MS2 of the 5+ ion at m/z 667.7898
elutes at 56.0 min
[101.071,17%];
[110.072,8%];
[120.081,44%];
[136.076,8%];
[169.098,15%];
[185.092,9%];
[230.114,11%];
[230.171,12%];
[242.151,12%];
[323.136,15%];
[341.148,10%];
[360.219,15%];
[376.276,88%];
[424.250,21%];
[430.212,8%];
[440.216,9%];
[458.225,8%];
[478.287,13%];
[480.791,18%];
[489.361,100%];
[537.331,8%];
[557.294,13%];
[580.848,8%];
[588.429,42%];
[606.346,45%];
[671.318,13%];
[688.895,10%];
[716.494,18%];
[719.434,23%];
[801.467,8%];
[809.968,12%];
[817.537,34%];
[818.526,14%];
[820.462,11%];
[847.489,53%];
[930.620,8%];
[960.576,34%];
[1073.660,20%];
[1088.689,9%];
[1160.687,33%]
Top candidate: [TMT6plex]-TFQLQLLSPSSSVVPAFNTGTITQVIK[TMT6plex], probability 0.99
Mods: a TMT 6/10/11-plex tag on the N-terminus and a TMT 6/10/11-plex tag on K27; Theoretical neutral mass: 3333.8954 Da; Precursor error: +5.2 ppm; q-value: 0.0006; From protein: AP-1 complex subunit gamma (Ap1g1, A0A8I5Y697); Position in protein: 785-811; Measured neutral mass: 3333.913 Da
Ion assignments: y2+ (489.361), y1+ (376.276), b5+ (847.489), b3+ (606.346), Imm-F (120.081), y3+ (588.429), y5+ (817.537), b6+ (960.576), b8+ (1160.687), b4+ (719.434), b7+ (1073.660), y4+ (716.494), Imm-Q (101.071), int(PA) (169.098), int(PSSSVV) (557.294), b2+ (478.287), y13++ (809.968), intact tag (230.171), int(QL) (242.151), int(TQ) (230.114), y8+ (1088.689), int(SP) (185.092), y13-NH3++ (801.467), int(PSSSV) (458.225), y6+ (930.620), int(PAFN) (430.212)

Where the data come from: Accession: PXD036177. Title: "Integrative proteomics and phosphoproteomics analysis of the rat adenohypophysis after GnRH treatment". The origin of the sample is Rattus norvegicus. The sample: material: adenohypophysis; multiplexed conditions: negative control and GnRH (gonadorelin) treated. Protease: trypsin. Mass spectrometer: Q Exactive HF. Fragmentation method: HCD.